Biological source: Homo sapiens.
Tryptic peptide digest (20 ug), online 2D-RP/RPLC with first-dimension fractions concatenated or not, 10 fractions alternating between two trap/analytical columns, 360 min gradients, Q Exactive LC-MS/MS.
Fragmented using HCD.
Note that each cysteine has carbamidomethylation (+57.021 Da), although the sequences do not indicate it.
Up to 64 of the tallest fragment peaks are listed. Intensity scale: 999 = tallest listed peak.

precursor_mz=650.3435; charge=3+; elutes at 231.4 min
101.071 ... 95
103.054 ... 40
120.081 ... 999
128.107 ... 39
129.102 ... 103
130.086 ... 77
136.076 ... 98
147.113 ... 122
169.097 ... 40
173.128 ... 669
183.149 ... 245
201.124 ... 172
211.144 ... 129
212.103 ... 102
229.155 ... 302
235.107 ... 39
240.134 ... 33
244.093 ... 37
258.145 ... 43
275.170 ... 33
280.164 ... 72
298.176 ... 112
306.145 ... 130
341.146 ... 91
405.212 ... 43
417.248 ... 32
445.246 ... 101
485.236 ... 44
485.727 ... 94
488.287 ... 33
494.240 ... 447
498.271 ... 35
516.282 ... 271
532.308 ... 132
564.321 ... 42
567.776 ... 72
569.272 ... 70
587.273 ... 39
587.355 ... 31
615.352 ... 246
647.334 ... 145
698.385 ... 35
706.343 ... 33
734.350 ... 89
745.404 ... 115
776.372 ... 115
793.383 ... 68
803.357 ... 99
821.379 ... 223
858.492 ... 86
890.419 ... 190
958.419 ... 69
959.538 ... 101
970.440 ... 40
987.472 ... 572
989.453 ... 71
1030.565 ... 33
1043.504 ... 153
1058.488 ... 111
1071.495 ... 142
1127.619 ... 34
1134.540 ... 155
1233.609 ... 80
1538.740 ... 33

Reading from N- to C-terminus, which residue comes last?
The residue is lysine (K).

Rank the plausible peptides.
TVPISFAVFPNEDGSLQK (prob. 99%)

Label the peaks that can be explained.
| m/z | ion |
|---|---|
| 120.081 | imm F |
| 173.128 | a_2 |
| 987.472 | y_9 |
| 494.240 | y_9^2 |
| 516.282 | internal PISFA |
| 615.352 | internal PISFAV |
| 183.149 | internal PI-28 |
| 890.419 | y_8 |
| 201.124 | b_2 |
| 1134.540 | y_10 |
| 647.334 | y_6 |
| 532.308 | y_5 |
| 306.145 | internal SFA |
| 211.144 | internal PI |
| 147.113 | y_1 |
| 776.372 | y_7 |
| 298.176 | b_3 |
| 129.102 | y_1-18 |
| 212.103 | internal PN |
| 445.246 | internal PISF |
| 101.071 | imm Q |
| 485.727 | y_9-17^2 |
| 341.146 | internal PNE |
| 1233.609 | y_11 |
| 130.086 | y_1-17 |
| 280.164 | b_3-18 |
| 567.776 | y_10^2 |
| 485.236 | y_9-18^2 |
| 258.145 | y_2-17 |
| 405.212 | internal SFAV |
| 970.440 | y_9-17 |
| 235.107 | internal SF |
| 244.093 | internal NE |
| 698.385 | b_7-18 |
| 275.170 | y_2 |
| 1538.740 | y_14 |

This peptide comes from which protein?
Heme-binding protein 1 (HEBP1, Q9NRV9), residues 79 to 96.